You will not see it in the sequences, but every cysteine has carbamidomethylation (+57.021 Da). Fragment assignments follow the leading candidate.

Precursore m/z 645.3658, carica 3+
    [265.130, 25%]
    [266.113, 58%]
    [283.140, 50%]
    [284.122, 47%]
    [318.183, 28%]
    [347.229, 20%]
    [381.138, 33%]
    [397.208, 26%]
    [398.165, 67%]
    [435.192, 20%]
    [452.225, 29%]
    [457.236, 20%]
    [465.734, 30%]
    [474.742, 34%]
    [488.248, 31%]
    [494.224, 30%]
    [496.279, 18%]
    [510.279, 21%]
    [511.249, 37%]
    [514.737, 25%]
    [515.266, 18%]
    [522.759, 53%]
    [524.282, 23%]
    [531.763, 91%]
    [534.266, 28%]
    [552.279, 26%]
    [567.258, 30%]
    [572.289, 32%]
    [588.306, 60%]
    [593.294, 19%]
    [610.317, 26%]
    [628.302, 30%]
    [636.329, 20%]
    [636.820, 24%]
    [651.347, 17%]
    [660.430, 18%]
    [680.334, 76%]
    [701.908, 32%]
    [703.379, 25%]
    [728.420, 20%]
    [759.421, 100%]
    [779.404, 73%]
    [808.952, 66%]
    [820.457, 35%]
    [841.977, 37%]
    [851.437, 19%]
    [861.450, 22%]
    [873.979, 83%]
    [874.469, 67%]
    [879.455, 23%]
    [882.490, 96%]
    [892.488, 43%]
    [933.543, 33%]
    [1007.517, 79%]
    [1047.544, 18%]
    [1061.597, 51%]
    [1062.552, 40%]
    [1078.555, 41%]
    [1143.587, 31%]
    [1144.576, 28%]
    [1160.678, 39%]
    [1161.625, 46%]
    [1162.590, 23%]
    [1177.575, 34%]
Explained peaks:
m/z 347.23: y3
m/z 660.43: y6
m/z 820.46: y7
m/z 933.54: y8
m/z 1061.60: y9
m/z 1160.68: y10
m/z 701.91: y12 2+
m/z 759.42: y13 2+
m/z 808.95: y14 2+
m/z 882.49: y15 2+
m/z 318.18: b3
m/z 873.98: y15-NH3 2+
m/z 628.30: b6-H2O
Shortlist: {"AVFVDNKVQLCSLLSIK": 0.99}
Modifications: only the fixed ones
Calculated mass: 1933.0707 Da
Precursor mass error: +2.5 ppm
Intensity explained: 26%
Bond coverage: 10 of 16
Protein match: Biotin synthase (bioB, Q1DCV9)
Position in protein: 59-75
Species: Myxococcus xanthus
Measured neutral mass: 1933.076 Da
Order not shown by the fragments: A1-V2, N6-K7, S12-L14, S15-K17

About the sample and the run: Taxon: Myxococcus xanthus. Experimental condition: material: cells; treatment: biotin 100 µM and cephalexin 35 µg/ml; time: 4 h; medium: 1% CTT liquid medium; extract: streptavidin enrichment of biotinylated proteins, on-bead tryptic digest. Cleaved with trypsin. Data were collected with HCD fragmentation on Orbitrap Exploris 480.